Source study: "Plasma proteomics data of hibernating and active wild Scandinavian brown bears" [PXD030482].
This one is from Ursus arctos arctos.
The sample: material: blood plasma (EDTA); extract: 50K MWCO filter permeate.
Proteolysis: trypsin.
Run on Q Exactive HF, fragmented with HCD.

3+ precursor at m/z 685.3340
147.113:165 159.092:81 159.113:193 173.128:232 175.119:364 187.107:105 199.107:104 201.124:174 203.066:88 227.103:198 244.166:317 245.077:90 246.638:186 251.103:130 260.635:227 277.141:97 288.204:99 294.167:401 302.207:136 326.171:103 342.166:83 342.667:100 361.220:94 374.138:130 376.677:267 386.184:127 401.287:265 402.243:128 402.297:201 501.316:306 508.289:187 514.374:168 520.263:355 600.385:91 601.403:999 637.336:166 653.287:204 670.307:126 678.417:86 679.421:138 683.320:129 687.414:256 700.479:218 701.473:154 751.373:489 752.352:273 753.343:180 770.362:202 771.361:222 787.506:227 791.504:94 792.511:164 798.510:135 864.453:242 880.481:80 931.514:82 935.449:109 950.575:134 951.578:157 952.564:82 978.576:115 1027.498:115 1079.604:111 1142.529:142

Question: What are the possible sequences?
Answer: QNLENALEDYLNEFSVR
Chance of being right: 99%

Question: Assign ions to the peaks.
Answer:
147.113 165 ?
159.092 81 ?
159.113 193 ?
173.128 232 ?
175.119 364 y(1)
187.107 105 ?
199.107 104 ?
201.124 174 ?
203.066 88 ?
227.103 198 ?
244.166 317 ?
245.077 90 ?
246.638 186 ?
251.103 130 ?
260.635 227 ?
277.141 97 ?
288.204 99 ?
294.167 401 ?
302.207 136 ?
326.171 103 ?
342.166 83 ?
342.667 100 ?
361.220 94 y(3)
374.138 130 ?
376.677 267 ?
386.184 127 ?
401.287 265 ?
402.243 128 ?
402.297 201 ?
501.316 306 ?
508.289 187 y(4)
514.374 168 ?
520.263 355 ?
600.385 91 ?
601.403 999 ?
637.336 166 y(5)
653.287 204 b(6)-NH3
670.307 126 b(6)
678.417 86 ?
679.421 138 ?
683.320 129 ?
687.414 256 ?
700.479 218 ?
701.473 154 ?
751.373 489 y(6)
752.352 273 ?
753.343 180 ?
770.362 202 ?
771.361 222 ?
787.506 227 ?
791.504 94 ?
792.511 164 ?
798.510 135 ?
864.453 242 y(7)
880.481 80 ?
931.514 82 ?
935.449 109 ?
950.575 134 ?
951.578 157 ?
952.564 82 ?
978.576 115 ?
1027.498 115 prec++
1079.604 111 ?
1142.529 142 y(9)

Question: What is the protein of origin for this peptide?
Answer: Complement component C9 (C9, A0A384C7Q7, Ursus maritimus), residues 496 to 512.

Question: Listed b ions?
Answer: b6.

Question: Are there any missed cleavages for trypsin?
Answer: None.